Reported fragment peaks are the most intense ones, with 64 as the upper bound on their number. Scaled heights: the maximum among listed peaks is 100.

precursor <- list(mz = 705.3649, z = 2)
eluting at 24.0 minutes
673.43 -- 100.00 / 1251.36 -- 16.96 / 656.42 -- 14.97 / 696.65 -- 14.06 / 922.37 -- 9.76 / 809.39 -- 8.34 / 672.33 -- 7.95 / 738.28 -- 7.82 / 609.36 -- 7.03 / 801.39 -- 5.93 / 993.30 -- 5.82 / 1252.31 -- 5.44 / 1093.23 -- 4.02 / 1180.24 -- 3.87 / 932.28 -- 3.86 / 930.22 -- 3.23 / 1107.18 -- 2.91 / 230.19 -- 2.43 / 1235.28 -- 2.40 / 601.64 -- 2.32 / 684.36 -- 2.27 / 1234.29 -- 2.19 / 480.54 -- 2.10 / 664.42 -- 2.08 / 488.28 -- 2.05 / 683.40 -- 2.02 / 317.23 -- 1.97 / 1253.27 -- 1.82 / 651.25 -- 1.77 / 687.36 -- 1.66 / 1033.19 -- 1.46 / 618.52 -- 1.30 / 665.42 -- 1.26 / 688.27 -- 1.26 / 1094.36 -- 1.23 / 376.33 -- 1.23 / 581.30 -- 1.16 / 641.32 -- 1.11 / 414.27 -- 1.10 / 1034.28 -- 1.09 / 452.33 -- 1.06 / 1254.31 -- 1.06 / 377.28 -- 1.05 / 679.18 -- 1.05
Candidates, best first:
  [+229.1629]-SYEEALANQR: high
Formula: C57[13C]4H97N16[15N]O21
Calculated monoisotopic mass: 1408.7149 Da
Backbone bonds with an ion: 6 of 9
Species: Homo sapiens
Precursor neutral mass: 1408.715 Da
Stretches of unproven order: S1-Y2, N8-R10
Ions assigned:
- y4, 488.28
- b3, 609.36
- y6, 672.33
- precursor-H2O++, 696.65
- b4, 738.28
- y7, 801.39
- b5, 809.39
- b6, 922.37
- y8, 930.22
- b7, 993.30

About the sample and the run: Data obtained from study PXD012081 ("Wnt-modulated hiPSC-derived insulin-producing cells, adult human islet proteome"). Taxonomy: Homo sapiens. Sample details: run type: fraction series; material: hiPSC-derived pancreatic endocrine cells and adult pancreatic islets (mixed in TMT pool); extract: basic pH reversed-phase peptide fraction. The protease used was trypsin. Acquisition details: instrument Orbitrap Fusion, fragmentation CID. Fragment m/z values are accurate only to about 0.5.